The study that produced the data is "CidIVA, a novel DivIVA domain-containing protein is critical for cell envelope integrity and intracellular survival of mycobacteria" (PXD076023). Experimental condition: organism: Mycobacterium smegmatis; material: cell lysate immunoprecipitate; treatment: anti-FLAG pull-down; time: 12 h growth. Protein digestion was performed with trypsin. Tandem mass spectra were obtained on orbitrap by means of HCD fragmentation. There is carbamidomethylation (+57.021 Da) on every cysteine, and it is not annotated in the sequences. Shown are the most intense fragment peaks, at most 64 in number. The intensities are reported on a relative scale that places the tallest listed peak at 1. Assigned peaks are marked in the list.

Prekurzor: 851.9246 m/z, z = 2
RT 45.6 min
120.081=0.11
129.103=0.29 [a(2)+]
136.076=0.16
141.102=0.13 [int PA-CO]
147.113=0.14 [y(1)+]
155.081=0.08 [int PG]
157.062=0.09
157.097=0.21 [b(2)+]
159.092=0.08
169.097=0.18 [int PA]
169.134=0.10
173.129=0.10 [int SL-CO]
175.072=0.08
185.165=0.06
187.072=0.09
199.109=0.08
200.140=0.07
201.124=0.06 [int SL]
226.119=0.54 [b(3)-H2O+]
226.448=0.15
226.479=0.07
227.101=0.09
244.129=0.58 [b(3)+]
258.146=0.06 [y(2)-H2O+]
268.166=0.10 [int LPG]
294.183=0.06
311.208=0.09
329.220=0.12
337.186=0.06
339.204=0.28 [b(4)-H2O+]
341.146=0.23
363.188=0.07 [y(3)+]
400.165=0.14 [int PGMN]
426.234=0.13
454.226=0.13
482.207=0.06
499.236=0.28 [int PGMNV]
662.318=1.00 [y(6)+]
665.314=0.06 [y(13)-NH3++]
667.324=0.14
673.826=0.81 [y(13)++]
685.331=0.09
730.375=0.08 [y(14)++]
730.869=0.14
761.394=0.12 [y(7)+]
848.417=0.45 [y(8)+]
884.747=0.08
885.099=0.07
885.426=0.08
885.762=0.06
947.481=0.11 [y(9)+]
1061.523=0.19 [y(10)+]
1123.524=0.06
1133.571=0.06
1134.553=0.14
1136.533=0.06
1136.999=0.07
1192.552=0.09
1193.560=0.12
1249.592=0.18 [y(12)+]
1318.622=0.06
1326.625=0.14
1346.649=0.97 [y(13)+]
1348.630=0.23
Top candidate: GVSLPGMNVSVPAMSEK
Confidence: 0.99
Other possibilities: none
Molecular formula: C72H123N19O24S2; Monoisotopic mass: 1701.8430 Da; Mass error: -4.9 ppm; Intensity explained: 65%; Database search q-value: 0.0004